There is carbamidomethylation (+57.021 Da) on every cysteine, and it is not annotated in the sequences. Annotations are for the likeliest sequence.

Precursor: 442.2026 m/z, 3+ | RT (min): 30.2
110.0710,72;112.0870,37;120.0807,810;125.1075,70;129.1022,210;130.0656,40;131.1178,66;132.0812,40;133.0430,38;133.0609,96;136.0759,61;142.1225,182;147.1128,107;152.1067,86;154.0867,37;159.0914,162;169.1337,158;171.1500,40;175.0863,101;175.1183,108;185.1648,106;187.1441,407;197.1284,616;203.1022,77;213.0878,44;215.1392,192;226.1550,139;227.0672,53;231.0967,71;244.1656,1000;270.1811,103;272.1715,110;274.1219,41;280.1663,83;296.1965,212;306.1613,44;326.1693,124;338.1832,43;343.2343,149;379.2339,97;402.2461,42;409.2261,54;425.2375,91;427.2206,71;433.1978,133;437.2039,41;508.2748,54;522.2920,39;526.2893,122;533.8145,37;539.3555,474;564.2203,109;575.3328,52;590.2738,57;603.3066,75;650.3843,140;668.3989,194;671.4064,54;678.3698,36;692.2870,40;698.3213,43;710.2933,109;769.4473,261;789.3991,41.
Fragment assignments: y(1) = 175.12, y(2) = 272.17, y(3) = 409.23, y(5) = 603.31, y(6) = 789.40, a(2) = 306.16, imm(H) = 110.07, imm(R-NH3) = 112.09, imm(F) = 120.08, imm(W) = 159.09
Candidate: FWSDWGHHPR
Match confidence: very low
Observed mass: 1323.586 Da

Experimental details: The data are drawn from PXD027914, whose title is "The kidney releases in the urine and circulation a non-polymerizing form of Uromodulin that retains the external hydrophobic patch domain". Organism of origin: Homo sapiens. Protease: trypsin. Spectra were acquired by HCD fragmentation.